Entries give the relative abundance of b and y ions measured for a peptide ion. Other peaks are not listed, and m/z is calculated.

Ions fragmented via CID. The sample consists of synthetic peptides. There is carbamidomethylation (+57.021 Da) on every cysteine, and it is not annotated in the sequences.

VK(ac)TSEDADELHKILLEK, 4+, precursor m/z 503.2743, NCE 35
#1 x = 229.634 | ab = 1.0 | ann = b4++
#2 x = 251.665 | ab = 2.0 | ann = y4++
#3 x = 270.181 | ab = 13.0 | ann = b2
#4 x = 276.155 | ab = 3.0 | ann = y2
#5 x = 294.155 | ab = 4.0 | ann = b5++
#6 x = 331.887 | ab = 2.0 | ann = y8+++
#7 x = 351.669 | ab = 5.0 | ann = b6++
#8 x = 371.229 | ab = 14.0 | ann = b3
#9 x = 372.255 | ab = 10.0 | ann = y6++
#10 x = 374.901 | ab = 3.0 | ann = y9+++
#11 x = 387.187 | ab = 4.0 | ann = b7++
#12 x = 389.239 | ab = 9.0 | ann = y3
#13 x = 413.243 | ab = 12.0 | ann = y10+++
#14 x = 436.922 | ab = 36.0 | ann = y11+++
#15 x = 440.784 | ab = 20.0 | ann = y7++
#16 x = 458.261 | ab = 13.0 | ann = b4
#17 x = 465.897 | ab = 1.0 | ann = b12+++
#18 x = 475.265 | ab = 46.0 | ann = y12+++
#19 x = 497.326 | ab = 10.0 | ann = y8++
#20 x = 541.286 | ab = 3.0 | ann = b14+++
#21 x = 547.289 | ab = 2.0 | ann = y14+++
#22 x = 561.848 | ab = 23.0 | ann = y9++
#23 x = 565.764 | ab = 3.0 | ann = b10++
#24 x = 580.972 | ab = 21.0 | ann = y15+++
#25 x = 587.304 | ab = 17.0 | ann = b5
#26 x = 615.408 | ab = 6.0 | ann = y5
#27 x = 619.361 | ab = 98.0 | ann = y10++
#28 x = 621.995 | ab = 7.0 | ann = b16+++
#29 x = 634.294 | ab = 3.0 | ann = b11++
#30 x = 637.674 | ab = 7.0 | ann = y16+++
#31 x = 654.880 | ab = 68.0 | ann = y11++
#32 x = 698.341 | ab = 4.0 | ann = b12++
#33 x = 702.330 | ab = 29.0 | ann = b6
#34 x = 712.393 | ab = 100.0 | ann = y12++
#35 x = 743.503 | ab = 2.0 | ann = y6
#36 x = 754.883 | ab = 3.0 | ann = b13++
#37 x = 776.914 | ab = 9.0 | ann = y13++
#38 x = 820.430 | ab = 3.0 | ann = y14++
#39 x = 888.395 | ab = 1.0 | ann = b8

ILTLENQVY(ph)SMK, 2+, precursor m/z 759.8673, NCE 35
#1 x = 227.175 | ab = 5.0 | ann = b2
#2 x = 278.153 | ab = 2.0 | ann = y2
#3 x = 328.223 | ab = 10.0 | ann = b3
#4 x = 365.185 | ab = 19.0 | ann = y3
#5 x = 418.175 | ab = 1.0 | ann = y6++
#6 x = 441.307 | ab = 4.0 | ann = b4
#7 x = 539.717 | ab = 7.0 | ann = y8++
#8 x = 570.350 | ab = 10.0 | ann = b5
#9 x = 596.259 | ab = 11.0 | ann = y9++
#10 x = 608.215 | ab = 39.0 | ann = y4
#11 x = 646.783 | ab = 100.0 | ann = y10++
#12 x = 684.393 | ab = 6.0 | ann = b6
#13 x = 703.325 | ab = 21.0 | ann = y11++
#14 x = 707.283 | ab = 27.0 | ann = y5
#15 x = 812.451 | ab = 7.0 | ann = b7
#16 x = 835.342 | ab = 3.0 | ann = y6
#17 x = 911.520 | ab = 15.0 | ann = b8
#18 x = 949.385 | ab = 71.0 | ann = y7
#19 x = 1078.427 | ab = 30.0 | ann = y8
#20 x = 1154.549 | ab = 16.0 | ann = b9
#21 x = 1191.512 | ab = 34.0 | ann = y9
#22 x = 1241.581 | ab = 2.0 | ann = b10
#23 x = 1292.559 | ab = 43.0 | ann = y10
#24 x = 1372.622 | ab = 10.0 | ann = b11

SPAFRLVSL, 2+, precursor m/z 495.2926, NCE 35
#1 x = 185.092 | ab = 10.0 | ann = b2
#2 x = 219.134 | ab = 57.0 | ann = y2
#3 x = 256.129 | ab = 9.0 | ann = b3
#4 x = 318.202 | ab = 3.0 | ann = y3
#5 x = 336.695 | ab = 3.0 | ann = b6++
#6 x = 386.229 | ab = 24.0 | ann = b7++
#7 x = 403.198 | ab = 12.0 | ann = b4
#8 x = 429.745 | ab = 34.0 | ann = b8++
#9 x = 431.286 | ab = 3.0 | ann = y4
#10 x = 451.777 | ab = 36.0 | ann = y8++
#11 x = 559.299 | ab = 7.0 | ann = b5
#12 x = 587.388 | ab = 18.0 | ann = y5
#13 x = 672.383 | ab = 11.0 | ann = b6
#14 x = 734.456 | ab = 21.0 | ann = y6
#15 x = 771.451 | ab = 100.0 | ann = b7
#16 x = 805.493 | ab = 28.0 | ann = y7
#17 x = 858.483 | ab = 11.0 | ann = b8

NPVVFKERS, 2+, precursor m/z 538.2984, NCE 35
#1 x = 212.103 | ab = 5.0 | ann = b2
#2 x = 262.151 | ab = 4.0 | ann = y2
#3 x = 311.171 | ab = 13.0 | ann = b3
#4 x = 383.216 | ab = 3.0 | ann = y6++
#5 x = 391.194 | ab = 9.0 | ann = y3
#6 x = 410.240 | ab = 8.0 | ann = b4
#7 x = 432.751 | ab = 20.0 | ann = y7++
#8 x = 481.277 | ab = 47.0 | ann = y8++
#9 x = 485.777 | ab = 100.0 | ann = b8++
#10 x = 519.289 | ab = 12.0 | ann = y4
#11 x = 557.308 | ab = 3.0 | ann = b5
#12 x = 666.357 | ab = 25.0 | ann = y5
#13 x = 685.403 | ab = 2.0 | ann = b6
#14 x = 765.425 | ab = 21.0 | ann = y6
#15 x = 814.446 | ab = 2.0 | ann = b7
#16 x = 864.494 | ab = 10.0 | ann = y7
#17 x = 970.547 | ab = 4.0 | ann = b8

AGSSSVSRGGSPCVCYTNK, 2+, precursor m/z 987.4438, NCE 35
#1 x = 362.203 | ab = 9.9 | ann = y3
#2 x = 489.230 | ab = 2.2 | ann = b6
#3 x = 525.267 | ab = 6.6 | ann = y4
#4 x = 576.262 | ab = 2.2 | ann = b7
#5 x = 595.765 | ab = 3.3 | ann = b13++
#6 x = 645.299 | ab = 2.2 | ann = b14++
#7 x = 685.297 | ab = 36.3 | ann = y5
#8 x = 725.314 | ab = 4.4 | ann = b15++
#9 x = 732.363 | ab = 17.6 | ann = b8
#10 x = 743.332 | ab = 11.0 | ann = y13++
#11 x = 784.366 | ab = 19.8 | ann = y6
#12 x = 789.385 | ab = 7.7 | ann = b9
#13 x = 792.867 | ab = 9.9 | ann = y14++
#14 x = 806.846 | ab = 3.3 | ann = b16++
#15 x = 836.383 | ab = 12.1 | ann = y15++
#16 x = 846.406 | ab = 15.4 | ann = b10
#17 x = 857.370 | ab = 8.8 | ann = b17++
#18 x = 879.898 | ab = 24.2 | ann = y16++
#19 x = 914.391 | ab = 24.2 | ann = b18++
#20 x = 923.415 | ab = 71.4 | ann = y17++
#21 x = 933.438 | ab = 100.0 | ann = b11
#22 x = 944.396 | ab = 13.2 | ann = y7
#23 x = 1030.491 | ab = 2.2 | ann = b12
#24 x = 1041.449 | ab = 48.3 | ann = y8
#25 x = 1128.481 | ab = 12.1 | ann = y9
#26 x = 1185.503 | ab = 4.4 | ann = y10
#27 x = 1190.522 | ab = 11.0 | ann = b13
#28 x = 1242.524 | ab = 12.1 | ann = y11
#29 x = 1289.590 | ab = 64.8 | ann = b14
#30 x = 1398.625 | ab = 4.4 | ann = y12
#31 x = 1449.621 | ab = 20.9 | ann = b15
#32 x = 1485.657 | ab = 12.1 | ann = y13
#33 x = 1584.726 | ab = 6.6 | ann = y14
#34 x = 1612.684 | ab = 27.5 | ann = b16
#35 x = 1713.732 | ab = 18.7 | ann = b17
#36 x = 1827.775 | ab = 2.2 | ann = b18
#37 x = 1845.822 | ab = 2.2 | ann = y17